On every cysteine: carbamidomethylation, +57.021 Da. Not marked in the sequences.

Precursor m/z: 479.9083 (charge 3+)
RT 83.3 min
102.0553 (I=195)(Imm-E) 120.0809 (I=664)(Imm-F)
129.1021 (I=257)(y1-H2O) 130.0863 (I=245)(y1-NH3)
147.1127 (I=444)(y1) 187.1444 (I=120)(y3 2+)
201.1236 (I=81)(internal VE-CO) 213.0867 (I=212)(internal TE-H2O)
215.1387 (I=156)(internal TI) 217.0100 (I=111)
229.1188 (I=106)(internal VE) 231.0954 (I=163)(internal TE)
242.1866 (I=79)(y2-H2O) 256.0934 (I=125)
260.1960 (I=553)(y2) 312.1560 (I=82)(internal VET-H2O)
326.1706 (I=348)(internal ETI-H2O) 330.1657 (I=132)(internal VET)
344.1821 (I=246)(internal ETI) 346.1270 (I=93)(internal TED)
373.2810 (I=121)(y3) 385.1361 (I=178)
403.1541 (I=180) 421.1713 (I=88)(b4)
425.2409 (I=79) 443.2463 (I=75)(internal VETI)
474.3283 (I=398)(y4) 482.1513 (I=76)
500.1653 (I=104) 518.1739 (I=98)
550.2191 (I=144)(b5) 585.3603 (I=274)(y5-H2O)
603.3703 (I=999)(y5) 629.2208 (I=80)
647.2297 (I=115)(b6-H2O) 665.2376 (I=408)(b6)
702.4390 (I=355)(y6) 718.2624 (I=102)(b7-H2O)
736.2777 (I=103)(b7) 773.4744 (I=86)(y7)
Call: FDGTEDAVETIIK
ID confidence: very high
Alternatives: none
Mods: none
Chemical formula: C63H100N14O24
Bond coverage: 9 of 12
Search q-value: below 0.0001
From protein: Enolase (eno, Q8DTS9)
Protein positions: 212-224
Order taken from the database: F1-T4

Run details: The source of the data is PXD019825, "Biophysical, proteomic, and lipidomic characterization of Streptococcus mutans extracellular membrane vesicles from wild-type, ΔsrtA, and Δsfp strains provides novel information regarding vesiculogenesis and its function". The sample is from Streptococcus mutans serotype C. Recorded for this sample: material: cytoplasmic membrane; medium: Terleckyj defined medium; genotype: sfp deletion. The protein sample was treated with trypsin for digestion. Run on Q Exactive HF.